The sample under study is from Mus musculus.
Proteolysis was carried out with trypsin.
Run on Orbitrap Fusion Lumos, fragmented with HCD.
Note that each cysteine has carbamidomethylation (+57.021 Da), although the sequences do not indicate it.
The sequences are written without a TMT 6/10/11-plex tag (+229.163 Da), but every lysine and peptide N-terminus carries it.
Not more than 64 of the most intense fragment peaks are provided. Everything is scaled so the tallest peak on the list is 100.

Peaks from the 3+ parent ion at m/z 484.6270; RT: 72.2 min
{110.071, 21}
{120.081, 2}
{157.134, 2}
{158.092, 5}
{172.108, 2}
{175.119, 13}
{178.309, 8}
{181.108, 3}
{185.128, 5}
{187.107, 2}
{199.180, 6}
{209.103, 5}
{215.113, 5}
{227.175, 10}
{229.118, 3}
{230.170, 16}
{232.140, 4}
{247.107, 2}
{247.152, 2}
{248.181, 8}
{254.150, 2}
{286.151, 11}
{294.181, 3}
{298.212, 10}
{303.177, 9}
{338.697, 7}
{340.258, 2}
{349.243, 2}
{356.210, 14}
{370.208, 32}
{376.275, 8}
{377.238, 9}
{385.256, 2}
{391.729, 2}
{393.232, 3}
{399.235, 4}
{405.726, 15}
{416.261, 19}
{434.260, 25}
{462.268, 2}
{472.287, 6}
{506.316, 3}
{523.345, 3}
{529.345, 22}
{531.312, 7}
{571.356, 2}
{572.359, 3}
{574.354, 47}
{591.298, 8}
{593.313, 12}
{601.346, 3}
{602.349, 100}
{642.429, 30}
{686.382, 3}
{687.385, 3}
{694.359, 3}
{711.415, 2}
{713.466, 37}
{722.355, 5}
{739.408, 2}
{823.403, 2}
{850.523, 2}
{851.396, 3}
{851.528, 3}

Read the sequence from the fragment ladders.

From precursor m/z 484.6270 and charge 3+, the neutral mass comes to 1450.859 Da.

Reading the y ions from the C-terminus, with water plus a proton (19.018) as the start:
y1 175.119: +156.101 = R
y2 232.140: +57.021 = G
y3 303.177: +71.037 = A
y4 416.261: +113.084 = L/I
y5 529.345: +113.084 = L/I
y6 642.429: +113.084 = L/I
y7 713.466: +71.037 = A
y8 850.523: +137.057 = H
Final y -> MH+: 601.34 = a stretch that the mass alone does not identify

b series, reading in from the N-terminus, initial value a proton (1.007):
b1 377.238: +376.231 = F with the terminal +229.16
b2 434.260: +57.022 = G
b3 531.312: +97.052 = P
b4 602.349: +71.037 = A
b5 739.408: +137.059 = H

The match is FGPAHALIIAGR (calculated mass 1450.861 Da). The mass differences alone cannot distinguish L from I.

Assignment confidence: 0.99
Labelled peaks: 110.07 = imm(H), 120.08 = imm(F), 157.13 = int AL-CO, 158.09 = y1-NH3, 175.12 = y1, 181.11 = int AH-CO, 185.13 = int AL, 199.18 = int LI-CO, 209.10 = int AH, 215.11 = y2-NH3, 227.18 = int LI, 230.17 = whole tag, 232.14 = y2, 286.15 = y3-NH3, 298.21 = int ALI, 303.18 = y3, 340.26 = int LII, 349.24 = a1, 370.21 = b5 2+, 377.24 = b1, 399.24 = y4-NH3, 405.73 = b6 2+, 416.26 = y4, 434.26 = b2, 462.27 = b7 2+, 529.35 = y5, 531.31 = b3, 574.35 = a4, 602.35 = b4, 642.43 = y6, 711.42 = a5, 713.47 = y7, 739.41 = b5, 850.52 = y8